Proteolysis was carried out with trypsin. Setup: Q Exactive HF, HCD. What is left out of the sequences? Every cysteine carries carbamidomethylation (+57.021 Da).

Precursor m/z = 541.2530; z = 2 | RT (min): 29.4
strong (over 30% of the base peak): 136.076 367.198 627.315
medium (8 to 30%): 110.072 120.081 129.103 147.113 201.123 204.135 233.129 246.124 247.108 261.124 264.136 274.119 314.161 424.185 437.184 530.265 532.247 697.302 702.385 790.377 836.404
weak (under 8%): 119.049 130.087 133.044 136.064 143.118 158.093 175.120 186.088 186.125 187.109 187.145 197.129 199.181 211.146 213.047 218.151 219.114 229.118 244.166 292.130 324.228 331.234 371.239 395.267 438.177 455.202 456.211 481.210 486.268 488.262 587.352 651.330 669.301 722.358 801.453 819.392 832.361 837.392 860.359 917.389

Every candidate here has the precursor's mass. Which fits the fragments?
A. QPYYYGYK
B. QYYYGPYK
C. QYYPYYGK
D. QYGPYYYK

Choice C, QYYPYYGK. The matched b and y ions number 3 for A, 5 for B, 8 for C and 3 for D.

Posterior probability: 99%
Labelled peaks: 147.113 [y1] | 204.135 [y2] | 367.198 [y3] | 530.265 [y4] | 627.315 [y5] | 314.161 [y5^2+] | 790.377 [y6] | 292.130 [b2] | 129.103 [y1-18] | 130.087 [y1-17] | 186.125 [y2-18] | 187.109 [y2-17] | 274.119 [b2-18] | 437.184 [b3-18] | 697.302 [b5-18] | 860.359 [b6-18] | 917.389 [b7-18] | 264.136 [a2] | 532.247 [precursor-18^2+] | 233.129 [internal YP-28] | 261.124 [internal YP] | 424.185 [internal YYP] | 481.210 [internal PYYG] | 136.076 [imm Y]